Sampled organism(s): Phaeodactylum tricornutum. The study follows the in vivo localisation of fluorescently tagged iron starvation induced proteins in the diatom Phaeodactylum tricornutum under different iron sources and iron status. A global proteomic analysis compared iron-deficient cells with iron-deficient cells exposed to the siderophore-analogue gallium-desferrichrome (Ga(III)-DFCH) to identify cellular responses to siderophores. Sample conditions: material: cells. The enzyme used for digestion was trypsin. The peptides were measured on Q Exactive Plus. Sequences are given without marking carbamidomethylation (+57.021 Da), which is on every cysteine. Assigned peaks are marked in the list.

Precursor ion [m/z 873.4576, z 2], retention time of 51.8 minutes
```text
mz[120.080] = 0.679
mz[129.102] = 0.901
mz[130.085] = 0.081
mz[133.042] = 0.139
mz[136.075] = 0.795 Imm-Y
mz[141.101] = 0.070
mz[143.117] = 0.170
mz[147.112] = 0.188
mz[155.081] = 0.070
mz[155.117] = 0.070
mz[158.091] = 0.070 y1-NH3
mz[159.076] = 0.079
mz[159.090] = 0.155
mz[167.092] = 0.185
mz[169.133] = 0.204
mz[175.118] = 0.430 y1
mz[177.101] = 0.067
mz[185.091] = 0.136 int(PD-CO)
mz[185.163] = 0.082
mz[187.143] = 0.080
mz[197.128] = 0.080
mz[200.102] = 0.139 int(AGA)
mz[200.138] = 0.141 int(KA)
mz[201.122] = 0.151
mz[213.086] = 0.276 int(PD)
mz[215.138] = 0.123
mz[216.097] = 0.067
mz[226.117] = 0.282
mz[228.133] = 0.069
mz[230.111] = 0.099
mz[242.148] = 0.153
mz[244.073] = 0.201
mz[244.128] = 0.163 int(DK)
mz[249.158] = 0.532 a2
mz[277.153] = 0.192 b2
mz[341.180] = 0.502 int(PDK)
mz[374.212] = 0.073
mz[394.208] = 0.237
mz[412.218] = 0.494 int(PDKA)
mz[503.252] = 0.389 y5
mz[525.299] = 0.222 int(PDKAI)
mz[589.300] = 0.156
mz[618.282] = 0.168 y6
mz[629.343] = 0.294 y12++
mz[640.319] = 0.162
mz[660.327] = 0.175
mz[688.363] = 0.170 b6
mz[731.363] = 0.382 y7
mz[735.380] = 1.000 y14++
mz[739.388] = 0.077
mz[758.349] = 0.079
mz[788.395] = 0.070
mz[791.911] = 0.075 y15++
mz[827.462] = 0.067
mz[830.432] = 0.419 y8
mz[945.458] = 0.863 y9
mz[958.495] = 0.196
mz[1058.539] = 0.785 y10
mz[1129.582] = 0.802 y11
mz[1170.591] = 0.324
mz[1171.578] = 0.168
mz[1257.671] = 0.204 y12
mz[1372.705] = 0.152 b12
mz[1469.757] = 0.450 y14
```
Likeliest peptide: YLPDKAIDVLDEAGAR, 99%
Modifications: none | Molecular formula: C77H124N20O26 | Calculated mass: 1744.8996 Da | Error: +0.6 ppm | Explained intensity: 62% | Bond coverage: 12 of 15 | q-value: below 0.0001 | From protein: ATP-dependent clp protease ATP-binding subunit (clpC, A0A6B9XNB8) | Position in protein: 396-411 | Measured neutral mass: 1744.901 Da